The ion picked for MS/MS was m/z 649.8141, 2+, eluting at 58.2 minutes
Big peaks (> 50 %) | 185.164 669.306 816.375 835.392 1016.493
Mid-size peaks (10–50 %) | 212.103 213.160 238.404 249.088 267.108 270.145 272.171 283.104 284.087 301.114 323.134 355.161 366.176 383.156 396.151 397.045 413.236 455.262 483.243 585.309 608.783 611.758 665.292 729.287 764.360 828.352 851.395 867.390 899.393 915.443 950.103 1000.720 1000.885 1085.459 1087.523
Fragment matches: 483.243 y4 | 669.306 y6 | 915.443 y8 | 1016.493 y9 | 1087.523 y10 | 212.103 b2 | 816.375 b8 | 366.176 b4-H2O | 270.145 internal PAT
Peptide: NPATVFGEGHNR (0.90)
Mods: none
Precursor error: -2.1 ppm
Backbone bonds with an ion: 5 of 11
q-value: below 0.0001
From protein: ABC transporter efflux protein (CT1351, Q8KCR2)
Position in protein: 68-79
Neutral mass: 1297.614 Da
Order not shown by the fragments: N1-P2, V5-F6, G7-E8, G9-R12
Likely also present: QGDVAVEDYM[+15.9949]R, charge 2, m/z 649.79; its peaks: 301.114 b3 | 729.287 y5 | 828.352 y6 | 899.393 y7

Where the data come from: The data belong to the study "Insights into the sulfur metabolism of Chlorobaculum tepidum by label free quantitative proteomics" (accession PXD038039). The sample was sourced from Chlorobaculum tepidum TLS. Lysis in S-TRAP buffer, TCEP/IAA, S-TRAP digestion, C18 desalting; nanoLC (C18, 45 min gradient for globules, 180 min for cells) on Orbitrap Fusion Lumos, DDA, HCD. Sample conditions: material: whole cell lysate; time: 20 hours post incubation. Proteolysis: trypsin. Ion dissociation was performed by HCD.